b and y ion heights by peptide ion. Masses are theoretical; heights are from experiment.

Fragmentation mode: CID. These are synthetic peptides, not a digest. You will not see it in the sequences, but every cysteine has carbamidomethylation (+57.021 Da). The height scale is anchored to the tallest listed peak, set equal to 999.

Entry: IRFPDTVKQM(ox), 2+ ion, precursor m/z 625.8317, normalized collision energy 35
270.19 114 b2
294.11 170 y2
417.26 79 b3
422.21 329 y3
479.28 34 b8++
491.24 23 y8++
521.28 68 y4
543.31 851 b9++
569.29 57 y9++
629.34 136 b5
730.39 102 b6
737.35 11 y6
829.46 568 b7
834.40 102 y7
957.55 999 b8
981.47 125 y8
1085.61 79 b9

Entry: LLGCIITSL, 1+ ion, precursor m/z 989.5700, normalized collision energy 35
444.23 310 b4
546.35 20 y5
557.31 699 b5
670.40 999 b6
706.38 30 y6
763.40 340 y7
771.44 619 b7
858.48 859 b8
876.49 140 y8

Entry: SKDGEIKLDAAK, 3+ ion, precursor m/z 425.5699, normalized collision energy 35
147.11 40 y1
166.08 30 b3++
216.13 90 b2
259.15 20 y5++
289.19 170 y3
323.20 40 y6++
331.16 40 b3
379.74 999 y7++
388.18 40 b4
404.21 130 y4
436.25 20 b8++
444.26 10 y8++
472.77 200 y9++
493.76 220 b9++
517.23 470 b5
529.28 50 b10++
530.29 659 y10++
564.80 110 b11++
594.34 30 y11++
630.31 110 b6
645.39 60 y6
758.40 20 b7

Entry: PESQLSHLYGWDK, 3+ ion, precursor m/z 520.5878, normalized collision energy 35
227.10 150 b2
262.14 10 y2
314.13 20 b3
390.19 220 b7++
391.20 50 y6++
446.73 150 b8++
448.22 40 y3
459.73 140 y7++
503.24 180 y8++
505.24 190 y4
555.28 40 b5
556.77 10 b10++
559.79 60 y9++
623.81 70 y10++
642.31 80 b6
649.81 100 b11++
667.33 999 y11++
668.30 380 y5
707.33 170 b12++
731.85 420 y12++
779.37 90 b7
781.39 200 y6
892.45 20 b8
918.45 70 y7
1005.48 30 y8
1055.52 20 b9
1118.56 10 y9

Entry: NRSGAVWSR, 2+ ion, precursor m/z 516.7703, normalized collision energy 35
175.12 250 y1
243.62 250 b5++
262.15 125 y2
271.15 187 b2
358.18 62 b3
381.70 312 y7++
386.20 62 b7++
415.20 125 b4
448.23 375 y3
459.75 187 y8++
486.24 187 b5
547.30 187 y4
585.31 562 b6
618.34 125 y5
675.36 437 y6
762.39 999 y7
771.39 437 b7
858.42 312 b8

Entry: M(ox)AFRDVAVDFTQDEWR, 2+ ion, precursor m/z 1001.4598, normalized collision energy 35
361.20 220 y2
490.24 230 y3
522.25 20 b4
548.74 10 y8++
584.78 20 b10++
605.27 30 y4
637.28 90 b5
733.33 20 y5
736.34 50 b6
740.84 10 y12++
756.84 20 b13++
807.38 40 b7
818.89 20 y13++
821.36 10 b14++
834.37 40 y6
892.42 50 y14++
906.45 90 b8
914.40 40 b15++
927.94 60 y15++
981.44 999 y7
1021.48 529 b9
1096.47 110 y8
1168.55 40 b10
1195.54 30 y9
1266.57 90 y10
1269.59 20 b11
1365.64 200 y11
1397.65 30 b12
1480.67 80 y12
1512.68 290 b13
1641.72 170 b14
1827.80 30 b15

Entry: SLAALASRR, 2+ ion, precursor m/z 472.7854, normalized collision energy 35
175.12 789 y1
201.12 749 b2
245.15 100 y4++
272.16 779 b3
301.69 210 y5++
331.22 70 y2
337.21 320 y6++
343.20 500 b4
372.73 669 y7++
385.73 110 b8++
418.25 300 y3
429.27 529 y8++
456.28 519 b5
489.29 470 y4
527.32 70 b6
602.37 240 y5
614.35 100 b7
673.41 210 y6
744.45 330 y7
770.45 999 b8

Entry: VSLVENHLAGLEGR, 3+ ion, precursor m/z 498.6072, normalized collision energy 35
187.11 70 b2
232.14 20 y2
300.19 30 b3
361.18 30 y3
390.21 10 b7++
399.26 40 b4
446.75 30 b8++
474.27 20 y4
482.27 70 b9++
483.76 80 y9++
531.29 110 y5
548.28 330 y10++
597.81 490 y11++
602.33 60 y6
631.84 20 b12++
654.36 999 y12++
697.87 310 y13++
779.40 10 b7

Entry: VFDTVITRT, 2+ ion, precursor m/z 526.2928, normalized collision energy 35
247.14 80 b2
276.17 50 y2
362.17 60 b3
377.21 120 y3
463.22 70 b4
466.76 999 b8++
476.76 20 y8++
490.30 490 y4
562.29 260 b5
589.37 90 y5
675.37 270 b6
690.41 80 y6
776.42 30 b7
805.44 250 y7
932.52 120 b8
952.51 20 y8